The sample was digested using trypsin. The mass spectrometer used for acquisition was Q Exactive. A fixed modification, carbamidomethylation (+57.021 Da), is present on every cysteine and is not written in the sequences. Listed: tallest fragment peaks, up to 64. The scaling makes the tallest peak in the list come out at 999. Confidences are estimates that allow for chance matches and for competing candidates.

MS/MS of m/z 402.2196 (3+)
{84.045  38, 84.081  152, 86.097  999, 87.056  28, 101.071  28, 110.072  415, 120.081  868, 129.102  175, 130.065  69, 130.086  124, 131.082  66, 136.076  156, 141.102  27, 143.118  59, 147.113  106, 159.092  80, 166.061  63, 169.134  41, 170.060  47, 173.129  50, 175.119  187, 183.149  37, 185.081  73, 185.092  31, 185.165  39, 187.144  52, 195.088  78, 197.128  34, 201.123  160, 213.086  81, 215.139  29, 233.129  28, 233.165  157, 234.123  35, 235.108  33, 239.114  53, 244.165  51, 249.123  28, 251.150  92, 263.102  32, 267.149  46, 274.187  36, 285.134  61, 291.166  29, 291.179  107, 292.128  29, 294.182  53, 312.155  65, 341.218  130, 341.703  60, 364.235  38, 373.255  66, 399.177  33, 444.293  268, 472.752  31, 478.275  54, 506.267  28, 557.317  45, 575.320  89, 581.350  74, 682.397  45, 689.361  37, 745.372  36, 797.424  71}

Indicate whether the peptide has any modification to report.
No reportable modification.

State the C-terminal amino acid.
R (arginine).

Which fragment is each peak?
86.097 -> L/I immonium, 120.081 -> F immonium, 110.072 -> H immonium, 444.293 -> y4, 175.119 -> y1, 233.165 -> a2, 291.179 -> y5++, 581.350 -> y5, 797.424 -> y7, 373.255 -> y3, 341.703 -> y6++, 239.114 -> internal TH, 682.397 -> y6, 274.187 -> y2, 235.108 -> internal FD-CO, 263.102 -> internal FD, 472.752 -> y8++

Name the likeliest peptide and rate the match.
1. LFFDTHAVVR | 99%

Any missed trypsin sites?
Count: 0.

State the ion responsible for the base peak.
Peak m/z 86.097 -> L/I immonium: the immonium ion of leucine or isoleucine.

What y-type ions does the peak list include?
y1, y2, y3, y4, y5, y6, y7 and y8.